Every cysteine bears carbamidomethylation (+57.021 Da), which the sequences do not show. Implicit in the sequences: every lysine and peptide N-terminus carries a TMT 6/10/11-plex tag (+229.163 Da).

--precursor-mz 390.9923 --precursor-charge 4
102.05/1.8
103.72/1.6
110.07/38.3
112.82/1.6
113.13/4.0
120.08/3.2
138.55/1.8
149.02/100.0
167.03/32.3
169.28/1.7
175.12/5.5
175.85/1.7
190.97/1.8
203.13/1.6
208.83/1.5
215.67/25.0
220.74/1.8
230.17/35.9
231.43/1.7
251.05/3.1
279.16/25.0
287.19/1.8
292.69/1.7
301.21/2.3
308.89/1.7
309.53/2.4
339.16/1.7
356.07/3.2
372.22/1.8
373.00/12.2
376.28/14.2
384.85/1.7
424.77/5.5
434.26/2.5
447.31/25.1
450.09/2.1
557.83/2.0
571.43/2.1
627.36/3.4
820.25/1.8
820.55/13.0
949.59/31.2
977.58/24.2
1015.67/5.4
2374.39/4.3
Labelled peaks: 376.28 is y1, 447.31 is y2, 292.69 is y3++, 287.19 is b1, 434.26 is b2, 424.77 is b4++, 977.58 is b5, 557.83 is b6++, 372.22 is b6+++, 949.59 is a5, 102.05 is Imm-E, 110.07 is Imm-H, 120.08 is Imm-F, 230.17 is cleaved tag
Candidate peptides:
1. GFGKEHAK	99%
Mods: only the fixed ones
Precursor mass error: +0.5 ppm
From protein: DNA-directed RNA polymerase II subunit RPB3 (POLR2C, P19387)
Protein's organism: Homo sapiens
Neutral mass: 1559.940 Da

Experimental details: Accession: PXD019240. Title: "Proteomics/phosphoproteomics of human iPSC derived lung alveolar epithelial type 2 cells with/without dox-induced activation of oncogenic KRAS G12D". The sample was prepared from Homo sapiens. Conditions of this sample: strain: iPSC line with NKX2-1 GFP and SFTPC tdTomato reporters; material: iPSC-derived alveolar epithelial type 2 cells; genotype: doxycycline-inducible KRAS G12D in AAVS1; extract: whole proteome; tmt mix: doxycycline vs vehicle. Proteins were subjected to digestion with trypsin. Spectra from Q Exactive HF-X. Fragment peaks have been charge-reduced to 1+ wherever their charge could be determined.